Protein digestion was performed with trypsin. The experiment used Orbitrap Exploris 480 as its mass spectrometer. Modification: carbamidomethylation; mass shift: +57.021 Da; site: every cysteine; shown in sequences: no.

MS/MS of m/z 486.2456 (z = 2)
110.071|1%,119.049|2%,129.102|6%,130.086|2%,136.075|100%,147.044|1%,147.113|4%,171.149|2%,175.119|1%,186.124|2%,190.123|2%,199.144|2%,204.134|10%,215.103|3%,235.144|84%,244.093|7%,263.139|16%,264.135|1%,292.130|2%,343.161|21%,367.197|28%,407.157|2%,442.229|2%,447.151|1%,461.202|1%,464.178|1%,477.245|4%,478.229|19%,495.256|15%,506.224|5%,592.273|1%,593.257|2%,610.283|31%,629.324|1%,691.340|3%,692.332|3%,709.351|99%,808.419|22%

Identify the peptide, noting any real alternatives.
YVVDQYGK [99%]

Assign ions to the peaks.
{"y1-H2O": 129.102, "y1-NH3": 130.086, "immonium Y": 136.075, "y1": 147.113, "int(VV-CO)": 171.149, "y2-H2O": 186.124, "int(VV)": 199.144, "y2": 204.134, "int(VD)": 215.103, "a2": 235.144, "int(DQ)": 244.093, "b2": 263.139, "int(QY-CO)": 264.135, "int(QY)": 292.130, "int(VDQ)": 343.161, "y3": 367.197, "int(DQY)": 407.157, "int(VVDQ)": 442.229, "int(DQYG)": 464.178, "y4-H2O": 477.245, "y4-NH3": 478.229, "y4": 495.256, "int(VDQY)": 506.224, "y5-H2O": 592.273, "y5-NH3": 593.257, "y5": 610.283, "y6-H2O": 691.340, "y6": 709.351, "y7": 808.419}

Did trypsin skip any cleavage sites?
There are none.

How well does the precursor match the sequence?
The theoretical value, m/z 486.2453, yields a relative error of +0.7 ppm.

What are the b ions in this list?
b2.